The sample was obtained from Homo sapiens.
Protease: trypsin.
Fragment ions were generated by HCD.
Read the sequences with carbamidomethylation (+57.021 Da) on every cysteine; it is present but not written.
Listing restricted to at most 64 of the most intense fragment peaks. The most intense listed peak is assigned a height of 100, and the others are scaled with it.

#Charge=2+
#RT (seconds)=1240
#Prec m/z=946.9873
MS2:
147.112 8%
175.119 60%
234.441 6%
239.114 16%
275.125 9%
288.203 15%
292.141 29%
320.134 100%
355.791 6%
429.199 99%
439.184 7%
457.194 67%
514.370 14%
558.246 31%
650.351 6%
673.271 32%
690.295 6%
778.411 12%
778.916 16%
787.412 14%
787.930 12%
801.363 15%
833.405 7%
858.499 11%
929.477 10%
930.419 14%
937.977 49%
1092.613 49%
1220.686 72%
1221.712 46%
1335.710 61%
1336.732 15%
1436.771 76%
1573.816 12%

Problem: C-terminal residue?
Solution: R, that is, arginine.

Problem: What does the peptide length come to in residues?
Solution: Peptide length = 16 residues.

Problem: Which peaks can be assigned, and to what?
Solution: 320.134 = b3 | 429.199 = a4 | 1436.771 = y12 | 1220.686 = y10 | 457.194 = b4 | 1335.710 = y11 | 175.119 = y1 | 937.977 = precursor-H2O 2+ | 1092.613 = y9 | 673.271 = b6 | 558.246 = b5 | 292.141 = a3 | 239.114 = int. HT | 778.916 = y13-NH3 2+ | 288.203 = y2 | 801.363 = b7 | 787.412 = y13 2+ | 930.419 = b8-H2O | 514.370 = y4 | 1573.816 = y13 | 778.411 = y13-H2O 2+ | 858.499 = y7 | 275.125 = int. HH | 439.184 = b4-H2O | 690.295 = b12 2+

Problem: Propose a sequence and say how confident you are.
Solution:
  (pyro)-QAHHTDKFSSQELILR (confidence 0.99)

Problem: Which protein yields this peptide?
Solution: Protein-glutamine gamma-glutamyltransferase E (TGM3, Q08188), residues 18 to 33.

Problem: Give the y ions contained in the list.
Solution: y1, y2, y4, y7, y9, y10, y11, y12 and y13.

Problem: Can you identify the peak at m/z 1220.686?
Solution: Ion: y10. m/z: 1220.686. Corresponds to the last 10 residues (KFSSQELILR), charge 1+.